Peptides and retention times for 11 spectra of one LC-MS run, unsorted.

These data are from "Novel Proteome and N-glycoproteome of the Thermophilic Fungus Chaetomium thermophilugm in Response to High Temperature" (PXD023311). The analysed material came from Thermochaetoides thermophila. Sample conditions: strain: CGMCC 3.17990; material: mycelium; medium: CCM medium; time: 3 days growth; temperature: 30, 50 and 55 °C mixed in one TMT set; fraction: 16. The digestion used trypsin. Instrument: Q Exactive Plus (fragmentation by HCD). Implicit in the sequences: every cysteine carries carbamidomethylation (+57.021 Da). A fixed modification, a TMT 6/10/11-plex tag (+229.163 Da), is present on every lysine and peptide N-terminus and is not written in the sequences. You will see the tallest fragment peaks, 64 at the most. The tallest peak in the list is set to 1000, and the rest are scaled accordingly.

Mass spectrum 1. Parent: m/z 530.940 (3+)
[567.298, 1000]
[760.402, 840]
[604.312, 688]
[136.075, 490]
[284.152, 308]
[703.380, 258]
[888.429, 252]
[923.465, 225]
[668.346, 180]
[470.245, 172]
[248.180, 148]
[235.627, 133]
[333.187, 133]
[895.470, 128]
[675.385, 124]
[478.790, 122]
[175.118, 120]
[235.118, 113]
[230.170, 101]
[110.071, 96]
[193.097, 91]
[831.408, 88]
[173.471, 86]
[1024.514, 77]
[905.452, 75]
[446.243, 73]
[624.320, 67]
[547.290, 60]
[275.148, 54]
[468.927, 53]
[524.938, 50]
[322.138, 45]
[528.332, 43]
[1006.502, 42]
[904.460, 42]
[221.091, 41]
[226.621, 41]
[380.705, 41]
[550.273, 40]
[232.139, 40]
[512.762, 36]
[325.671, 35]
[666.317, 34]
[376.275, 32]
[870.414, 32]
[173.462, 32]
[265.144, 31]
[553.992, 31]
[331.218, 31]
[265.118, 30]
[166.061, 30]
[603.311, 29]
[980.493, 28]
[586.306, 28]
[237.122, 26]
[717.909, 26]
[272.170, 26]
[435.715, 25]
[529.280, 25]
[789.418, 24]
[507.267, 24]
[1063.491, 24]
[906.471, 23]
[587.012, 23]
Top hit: TDTGVGYTPHTGR
Probability correct: 99%
Ion assignments: 567.30 is y5, 760.40 is b6, 604.31 is b4, 136.08 is imm Y, 284.15 is y5(2+), 703.38 is b5, 888.43 is y8, 923.47 is b7, 668.35 is y6, 470.25 is y4, 235.63 is y4(2+), 333.19 is y3, 895.47 is a7, 675.39 is a5, 175.12 is y1, 235.12 is int(PH), 230.17 is cleaved tag, 110.07 is imm H, 193.10 is int(GY-CO), 831.41 is y7, 1024.51 is b8, 905.45 is b7-H2O, 446.24 is b2, 547.29 is b3, 275.15 is y5-H2O(2+), 524.94 is parent-H2O(3+), 322.14 is int(GYT), 1006.50 is b8-H2O, 221.09 is int(GY), 226.62 is y4-H2O(2+), 550.27 is y5-NH3, 232.14 is y2, 325.67 is y6-H2O(2+), 870.41 is y8-H2O, 331.22 is b1, 265.12 is int(YT), 586.31 is b4-H2O, 237.12 is int(YT-CO), 435.72 is y8-H2O(2+), 529.28 is b3-H2O
RT: 9.6 min

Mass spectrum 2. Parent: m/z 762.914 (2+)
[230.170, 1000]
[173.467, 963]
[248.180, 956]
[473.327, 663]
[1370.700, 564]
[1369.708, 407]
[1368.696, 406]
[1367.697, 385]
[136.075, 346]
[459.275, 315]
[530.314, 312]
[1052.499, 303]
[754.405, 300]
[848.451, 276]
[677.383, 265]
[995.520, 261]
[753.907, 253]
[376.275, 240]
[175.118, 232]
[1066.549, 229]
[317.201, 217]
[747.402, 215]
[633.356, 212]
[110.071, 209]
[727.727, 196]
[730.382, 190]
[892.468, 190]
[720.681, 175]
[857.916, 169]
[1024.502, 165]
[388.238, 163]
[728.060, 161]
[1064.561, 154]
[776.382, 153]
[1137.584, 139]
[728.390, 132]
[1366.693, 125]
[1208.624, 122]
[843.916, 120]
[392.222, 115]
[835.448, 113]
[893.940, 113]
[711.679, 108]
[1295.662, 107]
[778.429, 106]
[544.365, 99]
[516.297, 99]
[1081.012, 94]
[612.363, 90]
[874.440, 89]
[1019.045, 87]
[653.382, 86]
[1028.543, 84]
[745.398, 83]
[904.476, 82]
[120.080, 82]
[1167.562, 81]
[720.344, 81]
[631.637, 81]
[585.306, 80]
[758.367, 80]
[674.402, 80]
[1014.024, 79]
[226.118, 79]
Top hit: SAAAFTNCPK
Probability correct: 99%
Ion assignments: 230.17 is cleaved tag, 473.33 is y2, 459.28 is b3, 530.31 is b4, 1052.50 is b8, 754.41 is parent-NH3(2+), 848.45 is y5, 677.38 is b5, 995.52 is y6, 753.91 is parent-H2O(2+), 376.28 is y1, 1066.55 is y7, 317.20 is b1, 747.40 is y4, 633.36 is y3, 892.47 is b7, 1024.50 is a8, 388.24 is b2, 1137.58 is y8, 1208.62 is y9, 778.43 is b6, 120.08 is imm F
RT: 15.4 min

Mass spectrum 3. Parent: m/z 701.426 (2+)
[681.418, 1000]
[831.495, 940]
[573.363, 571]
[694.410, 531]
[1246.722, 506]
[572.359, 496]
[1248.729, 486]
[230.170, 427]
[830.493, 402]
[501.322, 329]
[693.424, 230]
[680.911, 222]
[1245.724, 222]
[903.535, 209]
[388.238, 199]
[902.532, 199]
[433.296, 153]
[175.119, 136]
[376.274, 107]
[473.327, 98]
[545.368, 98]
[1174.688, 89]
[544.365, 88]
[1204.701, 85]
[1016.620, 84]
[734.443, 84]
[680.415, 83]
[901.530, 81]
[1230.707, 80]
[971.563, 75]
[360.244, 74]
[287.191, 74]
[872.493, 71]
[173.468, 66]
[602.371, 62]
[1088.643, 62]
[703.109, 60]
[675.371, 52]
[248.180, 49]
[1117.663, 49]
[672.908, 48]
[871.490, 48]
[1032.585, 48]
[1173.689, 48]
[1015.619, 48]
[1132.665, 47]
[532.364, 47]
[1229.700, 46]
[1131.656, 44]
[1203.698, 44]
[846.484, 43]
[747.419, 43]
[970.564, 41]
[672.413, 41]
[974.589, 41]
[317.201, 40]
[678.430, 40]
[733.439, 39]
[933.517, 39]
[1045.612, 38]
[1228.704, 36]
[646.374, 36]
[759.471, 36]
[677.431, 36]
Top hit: GTLAPGGSVGK
Probability correct: 99%
Ion assignments: 572.36 is b4, 230.17 is cleaved tag, 830.49 is y7, 501.32 is b3, 388.24 is b2, 433.30 is y2, 376.27 is y1, 473.33 is a3, 544.37 is a4, 901.53 is y8, 360.24 is a2, 287.19 is b1, 602.37 is y4-NH3, 532.36 is y3, 733.44 is y6
RT: 14.7 min

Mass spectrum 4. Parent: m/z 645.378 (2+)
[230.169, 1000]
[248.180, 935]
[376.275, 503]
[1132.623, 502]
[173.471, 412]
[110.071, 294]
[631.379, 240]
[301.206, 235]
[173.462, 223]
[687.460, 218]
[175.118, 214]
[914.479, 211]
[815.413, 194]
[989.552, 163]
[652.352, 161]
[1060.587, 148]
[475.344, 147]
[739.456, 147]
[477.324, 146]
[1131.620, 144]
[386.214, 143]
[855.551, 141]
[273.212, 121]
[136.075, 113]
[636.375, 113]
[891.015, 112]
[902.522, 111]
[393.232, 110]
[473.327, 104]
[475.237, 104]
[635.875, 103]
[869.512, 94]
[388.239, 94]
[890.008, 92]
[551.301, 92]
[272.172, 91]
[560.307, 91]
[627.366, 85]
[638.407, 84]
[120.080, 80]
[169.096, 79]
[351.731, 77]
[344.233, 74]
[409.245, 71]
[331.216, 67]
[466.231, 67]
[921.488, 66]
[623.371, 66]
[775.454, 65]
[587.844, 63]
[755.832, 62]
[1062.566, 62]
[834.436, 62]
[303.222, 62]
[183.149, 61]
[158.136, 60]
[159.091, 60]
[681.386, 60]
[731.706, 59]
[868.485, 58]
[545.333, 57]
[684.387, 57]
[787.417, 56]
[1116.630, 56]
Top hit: ASYTYVK
Probability correct: 99%
Ion assignments: 230.17 is cleaved tag, 376.28 is y1, 301.21 is b1, 914.48 is b6, 815.41 is b5, 989.55 is y6, 652.35 is b4, 475.34 is y2, 739.46 is y4, 273.21 is a1, 136.08 is imm Y, 636.38 is parent-H2O(2+), 902.52 is y5, 388.24 is b2, 551.30 is b3, 638.41 is y3, 787.42 is a5
RT: 16.3 min

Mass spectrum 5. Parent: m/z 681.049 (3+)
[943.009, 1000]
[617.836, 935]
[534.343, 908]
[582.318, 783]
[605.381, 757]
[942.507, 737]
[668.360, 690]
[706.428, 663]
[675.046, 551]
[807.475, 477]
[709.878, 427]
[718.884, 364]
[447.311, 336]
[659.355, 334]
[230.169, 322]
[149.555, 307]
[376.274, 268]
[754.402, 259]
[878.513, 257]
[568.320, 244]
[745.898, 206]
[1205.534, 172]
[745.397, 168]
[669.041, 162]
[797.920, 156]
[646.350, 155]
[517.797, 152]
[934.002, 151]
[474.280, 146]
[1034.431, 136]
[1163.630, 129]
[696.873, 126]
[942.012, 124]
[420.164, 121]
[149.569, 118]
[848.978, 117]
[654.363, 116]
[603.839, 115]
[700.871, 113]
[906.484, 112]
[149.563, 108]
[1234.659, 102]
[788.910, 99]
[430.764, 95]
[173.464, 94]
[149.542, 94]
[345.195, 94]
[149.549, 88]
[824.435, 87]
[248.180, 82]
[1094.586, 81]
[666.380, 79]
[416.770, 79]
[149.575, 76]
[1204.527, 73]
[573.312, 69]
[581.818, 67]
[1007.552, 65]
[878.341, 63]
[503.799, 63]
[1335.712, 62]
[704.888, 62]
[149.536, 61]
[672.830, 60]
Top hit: DKSASSEATTASAK
Probability correct: 99%
Ion assignments: 617.84 is b8(2+), 534.34 is y3, 582.32 is b7(2+), 605.38 is y4, 668.36 is b9(2+), 706.43 is y5, 675.05 is parent-H2O(3+), 807.48 is y6, 709.88 is b10-H2O(2+), 718.88 is b10(2+), 447.31 is y2, 659.36 is b9-H2O(2+), 230.17 is cleaved tag, 376.27 is y1, 754.40 is b11(2+), 878.51 is y7, 745.90 is b11-H2O(2+) isotope, 745.40 is b11-H2O(2+), 797.92 is b12(2+), 517.80 is b6(2+), 474.28 is b5(2+), 1163.63 is b7, 848.98 is y13(2+), 1234.66 is b8, 788.91 is b12-H2O(2+), 430.76 is b4(2+), 345.20 is b1, 824.44 is b13-H2O(2+), 1094.59 is y9, 573.31 is b7-H2O(2+), 1007.55 is y8, 1335.71 is b9
RT: 9.3 min

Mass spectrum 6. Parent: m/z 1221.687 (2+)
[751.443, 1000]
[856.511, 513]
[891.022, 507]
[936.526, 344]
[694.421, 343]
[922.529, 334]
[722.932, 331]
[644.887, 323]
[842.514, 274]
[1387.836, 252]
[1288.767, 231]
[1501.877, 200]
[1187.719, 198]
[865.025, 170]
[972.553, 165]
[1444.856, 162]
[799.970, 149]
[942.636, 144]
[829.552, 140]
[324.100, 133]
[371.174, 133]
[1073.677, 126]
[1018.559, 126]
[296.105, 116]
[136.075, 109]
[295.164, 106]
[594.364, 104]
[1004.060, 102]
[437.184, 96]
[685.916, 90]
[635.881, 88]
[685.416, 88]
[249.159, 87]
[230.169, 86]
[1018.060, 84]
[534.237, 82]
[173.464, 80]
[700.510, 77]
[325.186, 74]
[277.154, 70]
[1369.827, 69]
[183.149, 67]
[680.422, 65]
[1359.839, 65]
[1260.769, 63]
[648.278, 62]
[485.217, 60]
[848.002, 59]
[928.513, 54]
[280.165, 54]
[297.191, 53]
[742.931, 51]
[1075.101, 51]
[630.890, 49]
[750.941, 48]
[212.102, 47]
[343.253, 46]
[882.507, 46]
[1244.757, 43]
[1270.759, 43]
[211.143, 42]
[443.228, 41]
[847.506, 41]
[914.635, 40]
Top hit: IKELMNTVGGPLCYIYI
Probability correct: 90%
Ion assignments: 751.44 is b10(2+), 856.51 is b12(2+), 936.53 is b13(2+), 694.42 is b8(2+), 722.93 is b9(2+), 1387.84 is b8, 1288.77 is b7, 1501.88 is b10, 1187.72 is b6, 1444.86 is b9, 799.97 is b11(2+), 942.64 is b4, 829.55 is b3, 324.10 is int(CY), 371.17 is int(PLC), 1073.68 is b5, 1018.56 is b14(2+) isotope, 296.11 is int(CY-CO), 136.08 is imm Y, 295.16 is y2, 437.18 is int(LCY), 685.92 is b8-H2O(2+) isotope, 685.42 is b8-H2O(2+), 230.17 is cleaved tag, 1018.06 is b14(2+), 534.24 is int(PLCY), 700.51 is b2, 325.19 is int(GGPL), 277.15 is y2-H2O, 1369.83 is b8-H2O, 183.15 is int(PL-CO), 1359.84 is a8, 1260.77 is a7, 848.00 is b12-NH3(2+), 742.93 is b10-NH3(2+), 212.10 is int(GGP), 343.25 is b1, 1270.76 is b7-H2O, 211.14 is int(PL), 847.51 is b12-H2O(2+)
RT: 35.9 min

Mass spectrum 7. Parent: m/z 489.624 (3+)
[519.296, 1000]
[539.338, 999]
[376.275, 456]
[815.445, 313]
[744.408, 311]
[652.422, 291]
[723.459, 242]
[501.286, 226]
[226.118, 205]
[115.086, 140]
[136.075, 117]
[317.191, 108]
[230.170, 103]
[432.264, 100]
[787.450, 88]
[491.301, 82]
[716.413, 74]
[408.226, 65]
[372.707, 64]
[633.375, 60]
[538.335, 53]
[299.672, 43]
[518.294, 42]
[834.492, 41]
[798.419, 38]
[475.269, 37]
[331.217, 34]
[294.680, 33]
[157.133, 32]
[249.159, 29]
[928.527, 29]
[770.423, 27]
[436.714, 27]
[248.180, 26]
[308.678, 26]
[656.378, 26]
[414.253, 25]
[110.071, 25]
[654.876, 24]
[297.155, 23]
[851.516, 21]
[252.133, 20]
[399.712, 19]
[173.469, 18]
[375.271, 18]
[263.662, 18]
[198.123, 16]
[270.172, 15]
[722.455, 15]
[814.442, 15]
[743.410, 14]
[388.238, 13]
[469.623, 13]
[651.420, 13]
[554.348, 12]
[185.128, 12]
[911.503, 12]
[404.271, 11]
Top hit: TTSPQALYK
Probability correct: 99%
Ion assignments: 519.30 is b3, 539.34 is y2, 376.28 is y1, 815.45 is b6, 744.41 is b5, 652.42 is y3, 723.46 is y4, 501.29 is b3-H2O, 226.12 is int(PQ), 136.08 is imm Y, 230.17 is cleaved tag, 432.26 is b2, 787.45 is a6, 491.30 is a3, 716.41 is a5, 834.49 is y5-NH3, 798.42 is b6-NH3, 331.22 is b1, 157.13 is int(AL-CO), 928.53 is b7, 414.25 is b2-H2O, 297.16 is int(PQA), 851.52 is y5, 198.12 is int(PQ-CO), 270.17 is y2(2+), 185.13 is int(AL), 911.50 is b7-NH3, 404.27 is a2
RT: 16.6 min

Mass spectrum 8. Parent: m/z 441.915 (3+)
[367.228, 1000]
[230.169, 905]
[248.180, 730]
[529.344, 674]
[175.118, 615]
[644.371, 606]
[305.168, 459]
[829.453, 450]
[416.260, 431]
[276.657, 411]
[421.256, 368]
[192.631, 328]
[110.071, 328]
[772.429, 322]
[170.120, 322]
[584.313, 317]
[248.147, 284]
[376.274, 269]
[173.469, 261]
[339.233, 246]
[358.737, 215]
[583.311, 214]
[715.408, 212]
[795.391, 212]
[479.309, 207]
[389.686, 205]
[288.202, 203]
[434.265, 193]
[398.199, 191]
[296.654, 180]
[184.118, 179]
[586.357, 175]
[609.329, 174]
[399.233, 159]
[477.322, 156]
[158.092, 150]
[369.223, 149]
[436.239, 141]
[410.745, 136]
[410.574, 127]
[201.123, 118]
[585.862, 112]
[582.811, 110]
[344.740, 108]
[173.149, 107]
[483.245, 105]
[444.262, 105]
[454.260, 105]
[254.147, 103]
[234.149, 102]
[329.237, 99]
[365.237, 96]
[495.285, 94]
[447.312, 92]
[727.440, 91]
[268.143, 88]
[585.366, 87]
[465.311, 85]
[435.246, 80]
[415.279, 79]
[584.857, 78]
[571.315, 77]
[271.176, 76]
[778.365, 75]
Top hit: HQGGADIQLR
Probability correct: 99%
Ion assignments: 367.23 is b1, 230.17 is cleaved tag, 529.34 is y4, 175.12 is y1, 644.37 is y5, 305.17 is b4(2+), 829.45 is y8, 416.26 is y3, 276.66 is b3(2+), 110.07 is imm H, 772.43 is y7, 248.15 is b2(2+), 339.23 is a1, 715.41 is y6, 795.39 is b6, 389.69 is b6-NH3(2+), 288.20 is y2, 398.20 is b6(2+), 296.65 is b4-NH3(2+), 184.12 is b1(2+), 609.33 is b4, 399.23 is y3-NH3, 158.09 is y1-NH3, 436.24 is parent-NH3(3+), 495.29 is b2, 268.14 is b3-NH3(2+), 271.18 is y2-NH3, 778.37 is b6-NH3
RT: 9.8 min

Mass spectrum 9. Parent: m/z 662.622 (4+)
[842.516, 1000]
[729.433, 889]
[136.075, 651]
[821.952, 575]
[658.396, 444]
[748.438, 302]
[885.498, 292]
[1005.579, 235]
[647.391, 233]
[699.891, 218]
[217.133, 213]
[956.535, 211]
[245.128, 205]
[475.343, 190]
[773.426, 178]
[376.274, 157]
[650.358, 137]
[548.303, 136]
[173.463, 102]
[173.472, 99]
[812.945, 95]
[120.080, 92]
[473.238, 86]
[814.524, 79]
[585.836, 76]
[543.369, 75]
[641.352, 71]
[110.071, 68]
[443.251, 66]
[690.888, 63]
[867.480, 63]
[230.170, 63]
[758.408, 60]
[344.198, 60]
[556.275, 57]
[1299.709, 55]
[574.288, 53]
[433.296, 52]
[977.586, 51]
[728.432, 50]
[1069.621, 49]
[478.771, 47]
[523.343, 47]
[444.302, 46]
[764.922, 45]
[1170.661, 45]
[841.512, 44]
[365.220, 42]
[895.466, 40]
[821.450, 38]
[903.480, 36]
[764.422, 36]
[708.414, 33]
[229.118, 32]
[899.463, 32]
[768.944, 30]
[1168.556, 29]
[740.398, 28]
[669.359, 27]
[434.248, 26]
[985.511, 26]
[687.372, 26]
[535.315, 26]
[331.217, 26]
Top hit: TLVDALYPFVETLAHTGDVK
Probability correct: 99%
Ion assignments: 842.52 is b6, 729.43 is b5, 136.08 is imm Y, 821.95 is y13(2+), 658.40 is b4, 748.44 is y5, 885.50 is y6, 1005.58 is b7, 647.39 is y4, 699.89 is y11(2+), 217.13 is int(PF-CO), 956.54 is y7, 245.13 is int(PF), 475.34 is y2, 773.43 is y12(2+), 376.27 is y1, 650.36 is y10(2+), 548.30 is y13(3+), 812.95 is y13-H2O(2+), 120.08 is imm F, 473.24 is int(PFVE), 814.52 is a6, 585.84 is y9(2+), 543.37 is b3, 641.35 is y10-H2O(2+), 110.07 is imm H, 443.25 is y6(2+), 690.89 is y11-H2O(2+), 867.48 is y6-H2O, 230.17 is cleaved tag, 344.20 is int(PFV), 1299.71 is y10, 574.29 is int(PFVET), 977.59 is a7, 1069.62 is y8, 478.77 is y7(2+), 444.30 is b2, 764.92 is y12-H2O(2+) isotope, 1170.66 is y9, 903.48 is y14(2+), 764.42 is y12-H2O(2+), 229.12 is int(VE), 434.25 is y6-H2O(2+), 687.37 is int(PFVETL), 535.32 is y8(2+), 331.22 is b1
RT: 36.7 min

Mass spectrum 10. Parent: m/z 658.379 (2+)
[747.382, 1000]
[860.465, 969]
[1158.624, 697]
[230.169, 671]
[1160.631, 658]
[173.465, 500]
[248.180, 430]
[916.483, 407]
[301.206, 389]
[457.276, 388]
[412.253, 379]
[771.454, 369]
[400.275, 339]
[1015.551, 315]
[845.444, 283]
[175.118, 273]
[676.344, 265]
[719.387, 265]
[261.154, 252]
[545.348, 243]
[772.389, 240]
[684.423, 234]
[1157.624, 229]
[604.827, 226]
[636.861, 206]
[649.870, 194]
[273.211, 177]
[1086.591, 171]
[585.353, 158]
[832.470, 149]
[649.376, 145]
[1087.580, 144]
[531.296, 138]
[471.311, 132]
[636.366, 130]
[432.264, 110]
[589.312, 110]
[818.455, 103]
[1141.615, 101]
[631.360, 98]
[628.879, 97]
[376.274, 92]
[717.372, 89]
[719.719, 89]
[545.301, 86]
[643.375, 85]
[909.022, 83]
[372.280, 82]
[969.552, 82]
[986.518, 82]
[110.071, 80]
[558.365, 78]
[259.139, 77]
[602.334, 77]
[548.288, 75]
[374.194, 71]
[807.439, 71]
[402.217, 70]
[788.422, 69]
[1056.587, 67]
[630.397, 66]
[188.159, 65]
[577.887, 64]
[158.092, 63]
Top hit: AVAGGVSPTATR
Probability correct: 99%
Ion assignments: 230.17 is cleaved tag, 916.48 is y10, 301.21 is b1, 771.45 is b7, 400.28 is b2, 1015.55 is y11, 845.44 is y9, 175.12 is y1, 684.42 is b6, 649.87 is parent-NH3(2+), 273.21 is a1, 585.35 is b5, 649.38 is parent-H2O(2+), 471.31 is b3, 545.30 is y5, 372.28 is a2, 969.55 is b9, 259.14 is y2-NH3, 788.42 is y8, 158.09 is y1-NH3
RT: 10.7 min

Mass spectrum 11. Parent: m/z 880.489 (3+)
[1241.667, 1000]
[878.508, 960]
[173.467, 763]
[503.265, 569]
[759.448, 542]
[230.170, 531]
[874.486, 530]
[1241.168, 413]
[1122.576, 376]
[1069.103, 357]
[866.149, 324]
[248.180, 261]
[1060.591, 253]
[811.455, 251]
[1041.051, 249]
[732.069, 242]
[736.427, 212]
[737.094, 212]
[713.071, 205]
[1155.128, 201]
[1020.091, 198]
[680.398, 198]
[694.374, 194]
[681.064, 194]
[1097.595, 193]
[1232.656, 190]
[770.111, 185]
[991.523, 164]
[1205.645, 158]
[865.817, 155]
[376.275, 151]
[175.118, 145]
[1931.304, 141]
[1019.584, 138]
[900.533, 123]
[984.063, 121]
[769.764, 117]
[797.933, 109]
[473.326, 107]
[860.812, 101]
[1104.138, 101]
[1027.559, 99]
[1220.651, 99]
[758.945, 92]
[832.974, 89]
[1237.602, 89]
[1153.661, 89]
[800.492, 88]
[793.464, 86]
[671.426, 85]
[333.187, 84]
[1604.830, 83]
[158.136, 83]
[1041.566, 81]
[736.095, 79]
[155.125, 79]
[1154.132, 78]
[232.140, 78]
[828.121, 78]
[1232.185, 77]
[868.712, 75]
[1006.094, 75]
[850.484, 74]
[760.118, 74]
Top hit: TGDQGKKDEDGYVIITGR
Probability correct: 99%
Ion assignments: 878.51 is y8, 503.27 is b3, 759.45 is b8(2+), 230.17 is cleaved tag, 874.49 is parent-H2O(3+), 1122.58 is y10, 1069.10 is y15(2+), 1060.59 is y15-NH3(2+), 1041.05 is b13(2+), 713.07 is y15(3+), 1155.13 is y17(2+), 1097.60 is b14(2+), 991.52 is b12(2+), 175.12 is y1, 797.93 is y12(2+), 1237.60 is y11, 333.19 is y3, 1154.13 is b15(2+), 232.14 is y2
RT: 16.6 min